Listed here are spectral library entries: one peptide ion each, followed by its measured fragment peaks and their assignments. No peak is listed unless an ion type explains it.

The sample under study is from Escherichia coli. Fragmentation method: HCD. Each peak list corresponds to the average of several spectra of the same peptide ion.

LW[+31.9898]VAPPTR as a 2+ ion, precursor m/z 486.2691
141.102	14 <int. AP-CO>
158.093	5 <y1-NH3>
169.098	7 <int. AP>
175.119	30 <y1>
235.640	11 <y4^2>
290.149	9 <int. W[+31.9898]V-CO>
304.165	10 <a2>
318.145	8 <int. W[+31.9898]V>
332.160	59 <b2>
356.192	16 <y3-NH3>
373.220	18 <y3>
431.231	9 <b3>
453.246	49 <y4-NH3>
470.272	100 <y4>
524.284	5 <y5-NH3>
541.309	78 <y5>
640.378	96 <y6>
841.421	11 <y7-NH3>
858.446	22 <y7>
How sure: 0.99

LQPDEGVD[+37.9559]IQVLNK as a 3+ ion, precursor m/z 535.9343
101.071	22 <immonium Q>
102.055	30 <immonium E>
129.102	100 <y1-H2O>
130.086	34 <y1-NH3>
147.113	60 <y1>
214.156	16 <a2>
225.123	39 <b2-NH3>
242.150	62 <b2>
261.157	27 <y2>
399.153	18 <int. PDEG>
434.218	18 <y7^2>
503.738	21 <y9-NH3^2>
512.264	19 <y9^2>
567.778	27 <y10-H2O^2>
568.274	35 <y10-NH3^2>
576.783	34 <y10^2>
625.299	18 <y11-H2O^2>
634.304	21 <y11^2>
673.821	17 <y12-H2O^2>
674.308	33 <y12-NH3^2>
682.823	38 <y12^2>
850.401	27 <y7-NH3>
1006.473	18 <y9-NH3>
How sure: 0.99

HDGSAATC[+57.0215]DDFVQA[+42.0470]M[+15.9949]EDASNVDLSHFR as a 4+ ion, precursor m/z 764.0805
101.071	14 <immonium Q>
110.072	55 <immonium H>
120.081	100 <immonium F>
133.043	28 <immonium C(cam)>
175.119	25 <y1>
201.123	9 <int. LS>
228.135	9 <int. VQ>
230.127	8 <y3^2>
253.094	31 <b2>
276.065	8 <int. C[+57.0215]D>
311.633	11 <b7-H2O^2>
320.639	10 <b7^2>
322.188	20 <y2>
330.185	12 <y5^2>
387.700	7 <y6^2>
391.092	17 <int. C[+57.0215]DD>
391.648	8 <b8-H2O^2>
450.175	10 <b5-H2O>
459.248	24 <y3>
468.184	27 <b5>
492.141	13 <int. TC[+57.0215]DD>
506.679	9 <b10-H2O^2>
521.211	9 <b6-H2O>
539.223	70 <b6>
546.280	57 <y4>
622.260	25 <b7-H2O>
640.270	28 <b7>
659.365	56 <y5>
695.328	8 <y12^2>
774.391	68 <y6>
873.460	9 <y7>
915.329	8 <b9>
981.379	10 <b18-H2O^2>
987.497	7 <y8>
1030.356	59 <b10>
1145.582	26 <y10>
1146.568	17 <y10 13C>
1177.420	34 <b11>
1276.493	12 <b12>
How sure: 0.99

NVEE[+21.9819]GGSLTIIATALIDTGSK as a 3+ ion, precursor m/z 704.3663
102.055	17 <immonium E>
129.102	42 <y1-H2O>
130.086	28 <y1-NH3>
147.113	41 <y1>
186.124	100 <a2>
214.119	25 <b2>
234.145	12 <y2>
291.167	15 <y3>
343.162	8 <b3>
392.215	36 <y4>
507.241	27 <y5>
620.327	21 <y6>
733.411	15 <y7>
780.357	9 <a8>
804.449	11 <y8>
808.352	8 <b8>
881.402	13 <a9>
891.382	19 <b9-H2O>
905.500	14 <y9>
909.391	25 <b9>
976.533	13 <y10>
994.482	31 <a10>
1022.477	21 <b10>
How sure: 0.99

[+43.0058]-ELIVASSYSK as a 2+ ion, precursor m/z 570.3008
102.055	18 <immonium E>
129.102	11 <y1-H2O>
130.086	4 <y1-NH3>
136.076	15 <immonium Y>
143.118	3 <int. VA-CO>
145.061	20 <a1>
147.113	9 <y1>
171.113	3 <int. VA>
173.056	100 <b1>
185.165	7 <int. IV-CO>
199.180	9 <int. LI-CO>
213.160	4 <int. IV>
216.133	4 <y2-H2O>
223.108	3 <int. SY-CO>
227.175	4 <int. LI>
234.145	17 <y2>
251.102	3 <int. SY>
258.145	10 <a2>
286.139	83 <b2>
320.124	3 <int. SSY-H2O>
326.244	1 <int. LIV>
338.135	2 <int. SSY>
371.229	6 <a3>
397.208	10 <y3>
399.224	22 <b3>
484.239	11 <y4>
498.293	5 <b4>
553.261	3 <y5-H2O>
624.299	4 <y6-H2O>
642.309	47 <y6>
723.365	5 <y7-H2O>
741.377	69 <y7>
836.451	2 <y8-H2O>
854.460	23 <y8>
967.546	9 <y9>
How sure: 0.99